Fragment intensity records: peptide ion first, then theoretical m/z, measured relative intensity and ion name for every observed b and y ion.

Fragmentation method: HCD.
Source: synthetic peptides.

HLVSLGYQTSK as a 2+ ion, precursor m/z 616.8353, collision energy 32
147.113	333	y1
234.145	195	y2
251.150	999	b2
335.193	117	y3
350.219	116	b3
683.336	204	y6
883.452	334	y8
982.520	935	y9
1095.604	236	y10

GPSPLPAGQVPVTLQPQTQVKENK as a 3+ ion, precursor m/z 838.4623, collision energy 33
147.113	47	y1
155.081	235	b2
242.114	262	b3
261.156	163	y2
339.166	166	b4
390.198	111	y3
452.250	382	b5
487.767	14	y8++
518.293	258	y4
536.293	464	y9++
549.303	26	b6
600.323	34	y10++
617.362	117	y5
620.340	57	b7
656.865	9	y11++
677.362	24	b8
707.388	31	y12++
745.420	63	y6
805.449	208	y14++
846.468	185	y7
854.983	19	y15++
904.489	330	b10
947.523	34	y17++
974.527	61	y8
983.042	12	y18++
1001.541	12	b11
1031.568	198	y19++
1071.579	999	y9
1088.110	11	y20++
1100.610	81	b12
1136.637	21	y21++
1180.153	9	y22++
1199.638	57	y10
1201.658	89	b13
1312.722	50	y11
1314.742	49	b14
1413.770	75	y12
1442.800	30	b15
1512.838	16	y13
1609.891	240	y14
1708.959	11	y15

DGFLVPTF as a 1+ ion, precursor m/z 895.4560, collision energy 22
267.134	14	y2
320.124	40	b3
364.187	969	y3
433.208	351	b4
463.255	89	y4
532.277	999	b5
576.339	7	y5
629.329	27	b6
730.377	28	b7

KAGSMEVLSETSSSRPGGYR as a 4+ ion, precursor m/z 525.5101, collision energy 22
302.642	8	b6++
338.182	6	y2
352.176	45	b7++
356.512	11	y10+++
396.709	24	y7++
408.718	54	b8++
428.537	51	y12+++
440.225	115	y8++
452.225	39	y4
452.234	39	b9++
466.232	61	y13+++
475.233	20	b5
483.741	273	y9++
499.255	11	y14+++
516.755	79	b10++
534.265	448	y10++
549.278	9	y5
567.279	20	b11++
598.786	314	y11++
604.276	216	b6
642.302	999	y12++
642.307	999	b19+++
698.844	258	y13++
703.344	454	b7
748.379	33	y14++
812.900	7	y15++
816.428	116	b8
903.460	32	b9
1032.503	21	b10

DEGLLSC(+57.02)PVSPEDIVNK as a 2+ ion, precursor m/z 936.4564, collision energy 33
147.113	44	y1
245.077	236	b2
261.156	188	y2
302.098	999	b3
360.224	145	y3
415.182	517	b4
473.308	131	y4
528.266	163	b5
549.295	48	y10++
588.335	99	y5
615.298	63	b6
629.311	86	y11++
717.378	10	y6
775.329	46	b7
814.422	524	y15++
814.430	524	y7
901.463	466	y8
971.450	13	b9
1000.531	61	y9
1097.584	975	y10
1257.614	266	y11
1344.646	423	y12
1457.730	125	y13

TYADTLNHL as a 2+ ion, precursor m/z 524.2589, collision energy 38
132.102	213	y1
265.118	410	b2
269.161	999	y2
336.155	28	b3
383.204	439	y3
451.182	17	b4
496.288	100	y4
597.336	175	y5
712.362	153	y6
783.400	307	y7
946.463	15	y8

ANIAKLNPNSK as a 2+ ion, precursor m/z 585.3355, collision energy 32
147.113	88	y1
186.087	999	b2
234.145	185	y2
299.171	485	b3
348.188	55	y3
363.219	4	b7++
370.208	164	b4
400.735	81	y7++
411.745	5	b8++
436.253	136	y8++
445.241	584	y4
468.767	5	b9++
492.795	215	y9++
498.303	29	b5
512.283	12	b10++
549.817	173	y10++
559.283	348	y5
611.388	139	b6
672.367	525	y6
725.430	199	b7
800.462	494	y7
822.483	9	b8
871.500	799	y8
936.526	38	b9
984.584	165	y9
1023.558	25	b10

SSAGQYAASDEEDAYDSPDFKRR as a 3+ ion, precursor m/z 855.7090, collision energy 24
175.071	72	b2
175.119	18	y1
246.108	50	b3
303.130	71	b4
431.188	170	b5
453.251	130	y7++
510.765	21	y8++
594.252	112	b6
606.383	57	y4
627.815	96	y10++
665.289	37	b7
736.326	32	b8
749.850	29	y12++
814.371	104	y13++
871.884	107	y14++
905.495	98	y7
915.400	475	y15++
950.919	741	y16++
986.438	999	y17++
1067.969	909	y18++
1131.999	80	y19++
1160.509	266	y20++
1196.028	127	y21++

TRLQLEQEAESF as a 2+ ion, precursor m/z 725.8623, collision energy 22
166.086	248	y1
253.118	895	y2
258.156	59	b2
371.240	25	b3
382.161	125	y3
435.246	24	b7++
453.198	56	y4
499.299	156	b4
499.767	233	b8++
535.285	357	b9++
582.241	65	y5
599.807	552	b10++
612.383	211	b5
643.323	558	b11++
710.299	88	y6
741.425	301	b6
839.342	42	y7
869.484	268	b7
952.426	47	y8
998.527	361	b8
1069.564	508	b9
1193.568	27	y10
1198.606	999	b10
1285.638	114	b11

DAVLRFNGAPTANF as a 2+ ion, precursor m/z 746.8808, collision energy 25
166.086	56	y1
187.071	37	b2
280.129	203	y2
286.140	71	b3
351.166	50	y3
399.224	15	b4
437.233	8	b8++
452.214	10	y4
472.751	36	b9++
521.277	16	b10++
549.267	554	y5
555.325	63	b5
571.801	60	b11++
607.320	43	b12++
620.304	34	y6
664.341	44	b13++
677.325	17	y7
702.393	35	b6
791.368	8	y8
816.436	98	b7
873.458	61	b8
944.495	999	b9
1041.548	8	b10
1094.538	30	y10
1142.595	79	b11
1207.622	35	y11
1213.632	209	b12
1327.675	21	b13

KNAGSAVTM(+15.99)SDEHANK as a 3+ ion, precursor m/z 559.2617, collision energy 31
147.113	252	y1
261.156	340	y2
332.193	221	y3
365.198	129	b8++
458.236	84	b5
469.252	122	y4
474.198	116	y8++
524.722	495	y9++
529.273	984	b6
598.294	272	y5
628.341	852	b7
672.796	242	b13++
681.801	124	y13++
708.315	144	b14++
713.321	305	y6
717.320	100	y14++
729.389	110	b8
765.336	348	b15++
774.341	421	y15++
800.353	999	y7
947.389	549	y8
1048.436	644	y9

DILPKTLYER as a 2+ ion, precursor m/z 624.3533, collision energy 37
175.119	153	y1
229.118	445	b2
304.162	19	y2
342.202	19	b3
405.229	76	y6++
439.255	3	b4
453.756	336	y7++
467.225	63	y3
510.298	72	y8++
567.350	4	b5
580.309	112	y4
668.398	3	b6
681.357	477	y5
809.452	206	y6
906.504	999	y7
1019.588	90	y8

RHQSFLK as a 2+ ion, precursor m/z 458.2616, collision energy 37
147.113	725	y1
255.133	712	b4++
260.197	291	y2
294.167	202	b2
328.667	83	b5++
380.211	14	y6++
385.209	8	b6++
407.265	36	y3
422.226	143	b3
494.297	35	y4
509.258	670	b4
656.326	999	b5
759.415	30	y6
769.410	224	b6

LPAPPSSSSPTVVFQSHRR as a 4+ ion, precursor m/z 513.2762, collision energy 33
175.119	150	y1
211.144	95	b2
379.234	63	b4
409.563	359	y10+++
415.723	49	y6++
465.257	203	y7++
514.791	246	y8++
563.319	64	b6
565.315	460	y9++
590.308	101	y16+++
613.841	999	y10++
650.351	75	b7
657.357	138	y11++
683.370	57	y5
700.873	150	y12++
737.383	74	b8
744.389	126	y13++
824.415	84	b9
830.438	68	y6
836.432	74	y15++